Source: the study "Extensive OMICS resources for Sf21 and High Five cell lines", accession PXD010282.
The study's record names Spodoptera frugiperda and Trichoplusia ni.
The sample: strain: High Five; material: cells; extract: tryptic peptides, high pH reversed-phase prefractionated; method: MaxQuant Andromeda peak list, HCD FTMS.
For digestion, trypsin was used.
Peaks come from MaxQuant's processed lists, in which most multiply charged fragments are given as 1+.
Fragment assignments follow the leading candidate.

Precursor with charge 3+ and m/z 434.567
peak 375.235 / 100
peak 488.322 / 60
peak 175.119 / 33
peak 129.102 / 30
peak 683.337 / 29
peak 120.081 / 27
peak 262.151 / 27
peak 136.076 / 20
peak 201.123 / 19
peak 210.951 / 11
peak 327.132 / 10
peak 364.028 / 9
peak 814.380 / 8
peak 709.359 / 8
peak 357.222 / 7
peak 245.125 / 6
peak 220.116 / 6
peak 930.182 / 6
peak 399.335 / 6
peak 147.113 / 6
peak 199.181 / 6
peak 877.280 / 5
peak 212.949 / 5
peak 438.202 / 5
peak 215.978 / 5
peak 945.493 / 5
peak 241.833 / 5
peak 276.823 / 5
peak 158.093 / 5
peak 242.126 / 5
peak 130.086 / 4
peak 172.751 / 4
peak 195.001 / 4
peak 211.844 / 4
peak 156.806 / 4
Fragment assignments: [(175.119, "y1 +R"), (262.151, "y2 +S"), (375.235, "y3 +I"), (488.322, "y4 +L"), (945.493, "y8"), (683.337, "b6"), (814.380, "b7 +M"), (158.093, "y1-NH3"), (245.125, "y2-NH3"), (357.222, "y3-H2O"), (201.123, "a2"), (327.132, "internal PDN")]
ID: DLKPDNMLISR
Est. probability: 0.99
Theoretical neutral mass: 1300.6809 Da | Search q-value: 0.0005 | Residues whose order the peaks leave open: D1-K3, P4-N6